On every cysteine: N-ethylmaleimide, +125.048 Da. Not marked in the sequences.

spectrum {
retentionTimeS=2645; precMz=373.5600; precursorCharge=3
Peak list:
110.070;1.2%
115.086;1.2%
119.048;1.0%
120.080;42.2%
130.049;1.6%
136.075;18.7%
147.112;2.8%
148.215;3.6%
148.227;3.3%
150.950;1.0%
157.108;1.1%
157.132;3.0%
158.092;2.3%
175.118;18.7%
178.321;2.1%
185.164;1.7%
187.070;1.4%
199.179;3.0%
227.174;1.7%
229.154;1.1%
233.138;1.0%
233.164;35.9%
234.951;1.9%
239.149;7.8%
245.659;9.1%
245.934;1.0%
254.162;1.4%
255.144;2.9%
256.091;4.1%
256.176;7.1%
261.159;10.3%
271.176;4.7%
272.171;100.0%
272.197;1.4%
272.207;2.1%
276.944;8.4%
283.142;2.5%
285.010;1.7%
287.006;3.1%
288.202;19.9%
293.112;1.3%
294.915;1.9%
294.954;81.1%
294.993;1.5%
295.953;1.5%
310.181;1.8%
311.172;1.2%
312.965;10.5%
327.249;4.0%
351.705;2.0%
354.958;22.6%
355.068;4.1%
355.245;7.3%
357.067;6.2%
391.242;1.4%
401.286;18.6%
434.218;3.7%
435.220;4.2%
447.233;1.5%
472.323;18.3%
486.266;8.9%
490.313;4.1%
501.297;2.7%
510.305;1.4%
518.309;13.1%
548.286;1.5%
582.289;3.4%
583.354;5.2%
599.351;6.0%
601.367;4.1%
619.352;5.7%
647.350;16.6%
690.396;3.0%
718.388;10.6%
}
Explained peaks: 175.118 -> y1, 288.202 -> y2, 401.286 -> y3, 472.323 -> y4, 601.367 -> y5, 510.305 -> y8^2, 256.176 -> b2, 355.245 -> b3, 518.309 -> b4, 647.350 -> b5, 718.388 -> b6, 157.108 -> y1-H2O, 158.092 -> y1-NH3, 271.176 -> y2-NH3, 583.354 -> y5-H2O, 501.297 -> y8-H2O^2, 239.149 -> b2-NH3, 120.080 -> b2-NH3^2, 327.249 -> a3, 490.313 -> a4, 619.352 -> a5, 690.396 -> a6, 136.075 -> imm Y
Call: VRVYEAIIR - confident, 99%
Modified residues: none; Mass error: -2.3 ppm; Explained intensity: 38%

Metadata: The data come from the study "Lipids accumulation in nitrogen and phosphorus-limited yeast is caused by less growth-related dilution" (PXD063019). Species in the dataset: Yarrowia lipolytica and Rhodotorula toruloides. The sample: strain: IFO0880; material: cells; method: label-free data-dependent acquisition, Orbitrap Fusion Lumos. The digestion used trypsin. Fragmentation type: HCD.